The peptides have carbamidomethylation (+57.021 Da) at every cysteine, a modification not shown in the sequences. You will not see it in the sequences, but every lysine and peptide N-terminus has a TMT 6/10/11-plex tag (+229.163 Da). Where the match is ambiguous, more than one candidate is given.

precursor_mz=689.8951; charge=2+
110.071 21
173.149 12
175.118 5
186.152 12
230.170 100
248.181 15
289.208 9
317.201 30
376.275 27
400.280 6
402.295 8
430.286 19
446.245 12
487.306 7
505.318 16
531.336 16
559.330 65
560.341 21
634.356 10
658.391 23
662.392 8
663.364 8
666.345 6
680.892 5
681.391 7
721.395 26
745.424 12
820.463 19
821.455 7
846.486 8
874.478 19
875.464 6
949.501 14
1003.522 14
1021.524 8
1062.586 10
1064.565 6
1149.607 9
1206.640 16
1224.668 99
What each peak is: y1 (376.275) | y4 (721.395) | y5 (820.463) | y6 (949.501) | y7 (1062.586) | b1 (317.201) | b2 (430.286) | b3 (559.330) | b4 (658.391) | b7 (1003.522) | a1 (289.208) | a2 (402.295) | a3 (531.336) | p-H2O^2 (680.892) | p-NH3^2 (681.391) | whole tag (230.170)
Proposed peptides:
1. SLEVEESK [65%]
2. SLEVESEK [30%]
The order of two neighbouring residues is in doubt.
Observed mass: 1377.776 Da

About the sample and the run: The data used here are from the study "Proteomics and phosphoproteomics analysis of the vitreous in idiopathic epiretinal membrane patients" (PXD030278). The sample originates from Homo sapiens. Sample details: material: vitreous humor. Proteolysis was carried out with trypsin. Fragmentation was carried out by HCD, with Orbitrap Exploris 480 as the instrument.